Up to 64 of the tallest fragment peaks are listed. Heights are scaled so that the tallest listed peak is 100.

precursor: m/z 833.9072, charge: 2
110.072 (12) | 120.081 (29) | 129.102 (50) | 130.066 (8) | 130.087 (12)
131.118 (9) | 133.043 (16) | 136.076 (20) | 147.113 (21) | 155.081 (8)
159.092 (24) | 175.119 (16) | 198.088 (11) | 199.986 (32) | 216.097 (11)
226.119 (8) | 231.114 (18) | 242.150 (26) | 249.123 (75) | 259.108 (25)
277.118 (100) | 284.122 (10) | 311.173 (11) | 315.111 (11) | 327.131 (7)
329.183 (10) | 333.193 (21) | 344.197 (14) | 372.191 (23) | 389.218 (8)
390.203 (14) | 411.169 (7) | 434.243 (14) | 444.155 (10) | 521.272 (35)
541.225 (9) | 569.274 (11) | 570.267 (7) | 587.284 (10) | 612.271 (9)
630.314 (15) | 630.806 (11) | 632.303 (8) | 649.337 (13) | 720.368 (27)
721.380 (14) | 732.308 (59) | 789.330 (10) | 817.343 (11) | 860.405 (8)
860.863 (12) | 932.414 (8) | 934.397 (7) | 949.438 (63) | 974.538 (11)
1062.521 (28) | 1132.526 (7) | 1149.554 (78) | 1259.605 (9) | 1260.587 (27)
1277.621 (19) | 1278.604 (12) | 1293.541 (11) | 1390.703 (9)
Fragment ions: y(1) at 147.11; y(2) at 333.19; y(3) at 434.24; y(4) at 521.27; y(5) at 649.34; y(6) at 720.37; y(8) at 949.44; y(9) at 1062.52; y(10) at 1149.55; y(11) at 1277.62; y(12) at 1390.70; b(2) at 277.12; b(3) at 390.20; y(1)-H2O at 129.10; y(1)-NH3 at 130.09; y(5)-NH3 at 632.30; y(8)-NH3 at 932.41; y(10)-NH3 at 1132.53; y(11)-H2O at 1259.61; y(11)-NH3 at 1260.59; b(2)-H2O at 259.11; b(3)-H2O at 372.19; b(5)-H2O at 587.28; a(2) at 249.12; int. QS-H2O at 198.09; int. QS at 216.10; int. IQ at 242.15; int. IQS-H2O at 311.17; int. IQS at 329.18; int. FIQ at 389.22; imm(F) at 120.08; imm(W) at 159.09
Potential peptides:
#1 EFIQSINDAQSTWK (firm, 99%)
Modified residues: none
Precursor error: -0.0 ppm
Backbone bonds with an ion: 11 of 13
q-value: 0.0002
Order not fixed by the main ion series: E1-F2, N7-D8

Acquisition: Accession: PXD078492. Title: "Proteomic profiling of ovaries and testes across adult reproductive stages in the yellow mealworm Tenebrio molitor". The sample was prepared from Tenebrio molitor. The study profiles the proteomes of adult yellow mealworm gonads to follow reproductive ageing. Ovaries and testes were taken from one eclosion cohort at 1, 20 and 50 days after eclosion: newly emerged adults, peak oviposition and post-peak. Sample details: material: ovary; time: 1 days post-eclosion. Proteins were proteolysed with trypsin. Recorded with HCD fragmentation (instrument: Q Exactive HF).